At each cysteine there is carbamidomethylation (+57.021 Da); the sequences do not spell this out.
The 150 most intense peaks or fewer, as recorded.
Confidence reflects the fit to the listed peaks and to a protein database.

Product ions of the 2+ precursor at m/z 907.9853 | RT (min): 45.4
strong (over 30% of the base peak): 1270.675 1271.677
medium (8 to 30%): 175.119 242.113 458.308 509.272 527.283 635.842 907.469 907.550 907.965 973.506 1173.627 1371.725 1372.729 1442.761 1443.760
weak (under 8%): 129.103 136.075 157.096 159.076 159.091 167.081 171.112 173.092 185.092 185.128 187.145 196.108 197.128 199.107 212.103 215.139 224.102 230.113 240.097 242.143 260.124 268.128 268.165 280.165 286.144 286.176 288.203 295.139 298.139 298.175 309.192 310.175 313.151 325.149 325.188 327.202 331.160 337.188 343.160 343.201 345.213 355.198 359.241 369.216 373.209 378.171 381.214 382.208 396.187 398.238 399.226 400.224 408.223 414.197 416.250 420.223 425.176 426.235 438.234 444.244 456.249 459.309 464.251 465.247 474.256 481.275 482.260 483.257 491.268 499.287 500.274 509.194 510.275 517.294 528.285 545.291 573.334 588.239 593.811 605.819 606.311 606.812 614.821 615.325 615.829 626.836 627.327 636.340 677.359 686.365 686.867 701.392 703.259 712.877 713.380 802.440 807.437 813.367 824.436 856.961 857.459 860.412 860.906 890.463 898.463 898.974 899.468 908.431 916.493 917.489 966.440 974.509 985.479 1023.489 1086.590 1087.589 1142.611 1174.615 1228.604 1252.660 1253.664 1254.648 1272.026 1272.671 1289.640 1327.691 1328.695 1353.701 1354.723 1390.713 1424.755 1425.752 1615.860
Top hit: GTTLATPSLGNTQDVALR - 0.99
Bonds covered: 16 of 17 | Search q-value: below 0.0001 | Source protein: Conserved membrane protein (FRAAL5770, Q0RDR4) | Protein's organism: Frankia alni | Neutral mass: 1813.956 Da | Order not shown by the fragments: G1-T2
Ions assigned:
- int. PS-CO, 157.096
- b2, 159.076
- int. PS-H2O, 167.081
- int. LG, 171.112
- int. AT, 173.092
- y1, 175.119
- int. PS, 185.092
- int. LA, 185.128
- int. TL-CO, 187.145
- int. TL-H2O, 197.128
- int. TP, 199.107
- int. TQ-H2O, 212.103
- int. TL, 215.139
- int. TQ, 230.113
- b3-H2O, 242.113
- b3, 260.124
- int. TLA-H2O, 268.165
- int. PSL-H2O, 280.165
- int. TLA, 286.176
- y2, 288.203
- int. PSL, 298.175
- int. QDV, 343.160
- a4, 345.213
- b4-H2O, 355.198
- y3, 359.241
- b4, 373.209
- int. TPSL, 399.226
- int. QDVA, 414.197
- a5, 416.250
- b5-H2O, 426.235
- b5, 444.244
- y4, 458.308
- y4 13C, 459.309
- a6, 517.294
- b6-H2O, 527.283
- b6-H2O 13C, 528.285
- b6, 545.291
- y5, 573.334
- y12-H2O^2, 626.836
- y12-NH3^2, 627.327
- y12^2, 635.842
- y12^2 13C, 636.340
- y13-H2O^2, 677.359
- y13^2, 686.365
- y13^2 13C, 686.867
- y6, 701.392
- y14-H2O^2, 712.877
- y14-H2O^2 13C, 713.380
- y7, 802.440
- y8-H2O, 898.463
- prec-H2O^2, 898.974
- prec-H2O^2 13C, 899.468
- y8, 916.493
- y8 13C, 917.489
- y9, 973.506
- y9 13C, 974.509
- y10, 1086.590
- y10 13C, 1087.589
- y11, 1173.627
- y12-H2O, 1252.660
- y12-NH3, 1253.664
- y12, 1270.675
- y12 13C, 1271.677
- y12 13C2, 1272.671
- y13-H2O, 1353.701
- y13, 1371.725
- y13 13C, 1372.729
- y14-H2O, 1424.755
- y14-H2O 13C, 1425.752
- y14, 1442.761
- y14 13C, 1443.760

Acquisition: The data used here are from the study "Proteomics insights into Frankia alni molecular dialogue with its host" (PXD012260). Derived from Frankia alni ACN14a. Proteins briefly run into SDS-PAGE, excised as a single band, trypsin-digested; peptides analysed by nanoLC-MS/MS on a Q Exactive HF. Experimental condition: strain: ACN14a. Proteins were proteolysed with trypsin.